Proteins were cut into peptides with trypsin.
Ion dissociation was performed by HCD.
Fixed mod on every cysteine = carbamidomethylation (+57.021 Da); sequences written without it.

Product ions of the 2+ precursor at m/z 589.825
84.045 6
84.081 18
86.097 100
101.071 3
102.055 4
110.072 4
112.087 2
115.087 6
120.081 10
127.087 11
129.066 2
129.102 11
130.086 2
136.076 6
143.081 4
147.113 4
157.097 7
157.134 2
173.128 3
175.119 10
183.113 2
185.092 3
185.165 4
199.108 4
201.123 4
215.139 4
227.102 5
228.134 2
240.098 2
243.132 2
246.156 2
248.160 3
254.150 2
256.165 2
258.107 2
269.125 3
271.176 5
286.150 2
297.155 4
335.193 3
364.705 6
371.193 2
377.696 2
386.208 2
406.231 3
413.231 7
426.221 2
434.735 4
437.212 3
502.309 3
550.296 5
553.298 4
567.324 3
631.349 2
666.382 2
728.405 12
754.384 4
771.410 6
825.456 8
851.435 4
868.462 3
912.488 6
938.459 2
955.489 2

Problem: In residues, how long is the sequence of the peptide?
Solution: The peptide is 11 residues long.

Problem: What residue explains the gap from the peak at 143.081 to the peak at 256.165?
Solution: The gap equals 113.084 and corresponds to leucine or isoleucine (L/I), which has a residue mass of 113.084.

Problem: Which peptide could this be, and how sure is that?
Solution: AALEQIFASTK
Assignment confidence: 99%

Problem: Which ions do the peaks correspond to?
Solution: 84.045 = imm. E-H2O, 84.081 = imm. K-NH3, 86.097 = imm. L/I, 101.071 = imm. Q, 102.055 = imm. E, 115.087 = a2, 120.081 = imm. F, 129.102 = y1-H2O, 130.086 = y1-NH3, 143.081 = b2, 147.113 = y1, 248.160 = y2, 256.165 = b3, 335.193 = y3, 371.193 = internal LEQ, 406.231 = y4, 553.298 = y5, 666.382 = y6

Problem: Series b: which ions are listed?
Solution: b2 and b3.

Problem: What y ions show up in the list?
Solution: y1, y2, y3, y4, y5 and y6.

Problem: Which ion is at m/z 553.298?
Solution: m/z 553.298: y5, the last 5 residues (FASTK), charge 1+.